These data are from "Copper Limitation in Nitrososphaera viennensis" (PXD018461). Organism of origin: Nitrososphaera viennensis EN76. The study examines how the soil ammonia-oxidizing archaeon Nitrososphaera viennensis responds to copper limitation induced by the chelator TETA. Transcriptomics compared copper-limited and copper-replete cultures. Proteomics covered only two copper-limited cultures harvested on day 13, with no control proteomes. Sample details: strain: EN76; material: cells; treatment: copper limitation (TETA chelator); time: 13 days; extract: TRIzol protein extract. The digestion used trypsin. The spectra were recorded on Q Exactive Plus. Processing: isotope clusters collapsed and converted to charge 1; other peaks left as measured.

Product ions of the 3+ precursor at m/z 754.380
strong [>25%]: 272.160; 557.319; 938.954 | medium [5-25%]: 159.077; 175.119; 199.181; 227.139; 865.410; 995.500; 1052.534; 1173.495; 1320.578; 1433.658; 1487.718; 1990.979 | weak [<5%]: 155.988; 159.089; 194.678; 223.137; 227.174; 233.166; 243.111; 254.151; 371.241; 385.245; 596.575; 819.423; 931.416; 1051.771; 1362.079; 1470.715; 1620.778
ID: SAILFNQPWNRDFDWPVR
Confidence: 99%
Could also be: nothing close
Elemental formula: C106H149N29O27 | Calculated monoisotopic mass: 2260.1178 Da | Explained intensity: 71% | Cleavages seen: 9 of 17 | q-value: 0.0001
Interpreted peaks: 159.077 (b2); 175.119 (y1); 199.181 (int. IL-28); 227.174 (int. IL); 243.111 (int. NQ); 254.151 (b3-18); 272.160 (b3); 371.241 (y3); 385.245 (b4); 557.319 (y4); 819.423 (y6); 865.410 (y13^2); 938.954 (y14^2); 995.500 (y15^2); 1470.715 (y11-17); 1487.718 (y11)